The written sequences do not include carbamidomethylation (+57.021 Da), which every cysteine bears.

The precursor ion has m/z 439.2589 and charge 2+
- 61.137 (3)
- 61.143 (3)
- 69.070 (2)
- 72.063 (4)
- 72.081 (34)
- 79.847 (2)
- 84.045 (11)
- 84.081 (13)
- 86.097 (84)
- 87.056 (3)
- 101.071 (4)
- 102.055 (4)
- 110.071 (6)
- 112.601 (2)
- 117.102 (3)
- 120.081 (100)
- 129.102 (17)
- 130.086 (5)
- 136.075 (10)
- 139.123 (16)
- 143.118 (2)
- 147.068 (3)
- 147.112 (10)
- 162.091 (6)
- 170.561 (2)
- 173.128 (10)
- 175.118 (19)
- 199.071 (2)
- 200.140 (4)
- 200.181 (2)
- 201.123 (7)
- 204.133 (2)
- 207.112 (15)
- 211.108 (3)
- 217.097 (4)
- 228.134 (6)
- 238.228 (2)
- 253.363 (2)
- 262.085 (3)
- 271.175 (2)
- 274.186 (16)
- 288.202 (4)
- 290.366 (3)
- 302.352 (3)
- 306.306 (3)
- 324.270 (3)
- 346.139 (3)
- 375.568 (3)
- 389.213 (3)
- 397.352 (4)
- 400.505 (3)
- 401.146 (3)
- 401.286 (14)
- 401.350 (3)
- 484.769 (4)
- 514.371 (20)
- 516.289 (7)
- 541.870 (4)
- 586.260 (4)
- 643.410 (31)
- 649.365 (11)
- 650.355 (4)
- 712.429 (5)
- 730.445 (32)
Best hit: FSELLLR
Reliability: tentative
Alternatives: FSEILIR (tentative)
Mass alone cannot separate the I and L versions.
Observed mass: 876.503 Da
Interpreted peaks (first sequence):
175.118	y1 +R
288.202	y2 +L
401.286	y3 +L
514.371	y4 +L
643.410	y5 +E
730.445	y6 +S
271.175	y2-NH3
712.429	y6-H2O
217.097	b2-H2O
346.139	b3-H2O
207.112	a2
84.045	immonium E-H2O
86.097	immonium L/I
102.055	immonium E
120.081	immonium F

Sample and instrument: Sample origin: Schistosoma mansoni. Experimental condition: material: esophageal fragment of adult worm; time: adult, 45 days after mouse infection. Cleavage enzyme: trypsin. Instrument = Q Exactive HF.